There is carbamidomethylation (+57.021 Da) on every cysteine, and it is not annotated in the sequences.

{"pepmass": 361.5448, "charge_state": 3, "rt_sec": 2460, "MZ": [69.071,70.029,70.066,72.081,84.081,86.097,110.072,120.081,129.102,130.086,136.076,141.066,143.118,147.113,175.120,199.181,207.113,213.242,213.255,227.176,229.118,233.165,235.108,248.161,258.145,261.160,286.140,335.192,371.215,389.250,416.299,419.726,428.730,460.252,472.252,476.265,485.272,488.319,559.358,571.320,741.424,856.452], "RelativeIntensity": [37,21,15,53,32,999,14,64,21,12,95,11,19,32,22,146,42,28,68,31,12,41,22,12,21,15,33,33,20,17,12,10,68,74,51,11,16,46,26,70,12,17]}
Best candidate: LLNIEVPER, favoured
Neutral mass: 1081.613 Da
Peak identities: 70.07: imm P; 72.08: imm V; 86.10: imm L/I; 175.12: y1; 199.18: a2; 227.18: b2; 229.12: EV internal; 419.73: y7-H2O^2+; 428.73: y7^2+; 476.27: y8-H2O^2+; 485.27: y8^2+; 856.45: y7

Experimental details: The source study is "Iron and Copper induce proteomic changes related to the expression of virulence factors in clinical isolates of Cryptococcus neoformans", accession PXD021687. Species sampled: Cryptococcus neoformans VNI. Conditions of this sample: strain: clinical isolate 2807 (VNI); material: cytoplasmic protein extract of yeast cells; medium: minimal medium. Enzymatic digestion was performed using trypsin. The experiment used Q Exactive HF as its mass spectrometer.